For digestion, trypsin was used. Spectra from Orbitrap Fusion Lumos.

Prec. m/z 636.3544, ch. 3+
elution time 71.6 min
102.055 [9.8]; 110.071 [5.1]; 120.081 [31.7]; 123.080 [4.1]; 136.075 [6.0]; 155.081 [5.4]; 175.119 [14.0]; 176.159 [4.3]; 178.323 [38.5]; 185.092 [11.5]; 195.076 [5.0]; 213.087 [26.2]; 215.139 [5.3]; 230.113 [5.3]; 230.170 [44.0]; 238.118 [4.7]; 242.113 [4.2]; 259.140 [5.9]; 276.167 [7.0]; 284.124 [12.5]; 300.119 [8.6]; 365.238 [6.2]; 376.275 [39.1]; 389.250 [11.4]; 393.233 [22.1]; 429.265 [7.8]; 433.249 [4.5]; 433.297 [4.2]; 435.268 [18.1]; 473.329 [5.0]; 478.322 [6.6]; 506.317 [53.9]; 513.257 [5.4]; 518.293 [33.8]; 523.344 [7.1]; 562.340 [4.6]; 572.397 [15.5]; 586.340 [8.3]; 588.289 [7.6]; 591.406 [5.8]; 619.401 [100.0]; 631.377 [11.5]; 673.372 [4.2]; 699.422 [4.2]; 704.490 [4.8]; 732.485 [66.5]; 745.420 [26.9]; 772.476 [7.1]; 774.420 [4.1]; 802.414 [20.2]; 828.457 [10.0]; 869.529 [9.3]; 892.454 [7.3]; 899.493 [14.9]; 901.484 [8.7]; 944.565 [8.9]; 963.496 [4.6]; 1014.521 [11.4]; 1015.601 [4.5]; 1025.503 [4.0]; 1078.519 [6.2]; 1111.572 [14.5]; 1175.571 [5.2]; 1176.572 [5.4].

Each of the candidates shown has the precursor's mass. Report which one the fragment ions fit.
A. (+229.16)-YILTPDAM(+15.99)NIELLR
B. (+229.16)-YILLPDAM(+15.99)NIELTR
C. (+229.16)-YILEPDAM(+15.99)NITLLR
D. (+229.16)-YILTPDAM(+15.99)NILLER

Option B: (+229.16)-YILLPDAM(+15.99)NIELTR.

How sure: 99%
Interpreted peaks:
immonium E: 102.06
immonium Y: 136.08
y1: 175.12
internal PD-CO: 185.09
internal PD: 213.09
internal LT: 215.14
intact tag: 230.17
y2-NH3: 259.14
y2: 276.17
internal PDA: 284.12
a1: 365.24
y3: 389.25
b1: 393.23
a2: 478.32
b2: 506.32
y4: 518.29
y10²⁺: 588.29
a3: 591.41
b3: 619.40
y5: 631.38
a4: 704.49
b4: 732.49
y6: 745.42
y7-CH4SO: 828.46
y7: 892.45
y8-CH4SO: 899.49
b6: 944.57
y8: 963.50
y9-CH4SO: 1014.52
b7: 1015.60
y9: 1078.52
y10-CH4SO: 1111.57
y10: 1175.57
y10 isotope: 1176.57